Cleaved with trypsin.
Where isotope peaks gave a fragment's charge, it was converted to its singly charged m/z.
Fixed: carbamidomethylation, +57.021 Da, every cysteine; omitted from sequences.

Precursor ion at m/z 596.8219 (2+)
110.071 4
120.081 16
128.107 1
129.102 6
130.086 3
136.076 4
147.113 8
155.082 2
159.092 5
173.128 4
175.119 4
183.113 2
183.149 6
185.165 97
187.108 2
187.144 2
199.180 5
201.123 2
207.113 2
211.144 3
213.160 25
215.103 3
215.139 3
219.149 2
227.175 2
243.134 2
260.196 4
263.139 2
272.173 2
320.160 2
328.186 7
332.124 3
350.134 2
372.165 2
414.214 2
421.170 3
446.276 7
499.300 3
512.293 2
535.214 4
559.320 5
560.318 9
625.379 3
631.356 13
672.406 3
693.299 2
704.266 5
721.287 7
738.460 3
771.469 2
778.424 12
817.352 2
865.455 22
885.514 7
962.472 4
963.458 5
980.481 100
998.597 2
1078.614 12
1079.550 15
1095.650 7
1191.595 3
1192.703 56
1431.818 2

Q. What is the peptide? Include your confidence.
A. LVDSFANWLK, probability 99%

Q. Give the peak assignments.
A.
imm(F): 120.081
y1-H2O: 129.102
y1-NH3: 130.086
y1: 147.113
imm(W): 159.092
a2: 185.165
internal-VD-CO: 187.108
b2: 213.160
internal-VD: 215.103
y2: 260.196
b3: 328.186
internal-DSF-H2O: 332.124
internal-DSF: 350.134
internal-ANW: 372.165
internal-NWL: 414.214
internal-DSFA: 421.170
y3: 446.276
y4: 560.318
y5: 631.356
y6: 778.424
y7: 865.455
y8-H2O: 962.472
y8-NH3: 963.458
y8: 980.481
y9: 1079.550

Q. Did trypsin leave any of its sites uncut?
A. No missed cleavages.

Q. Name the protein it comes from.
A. Uncharacterized protein LOC104239702 (LOC104239702, A0A1U7Y0F5, Nicotiana sylvestris), residues 1041 to 1050; it is shared, with other genes numbering 2.

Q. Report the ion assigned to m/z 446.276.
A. m/z 446.276 corresponds to y3, i.e. the last 3 residues (WLK), charge 1+.

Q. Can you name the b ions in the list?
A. b2 and b3.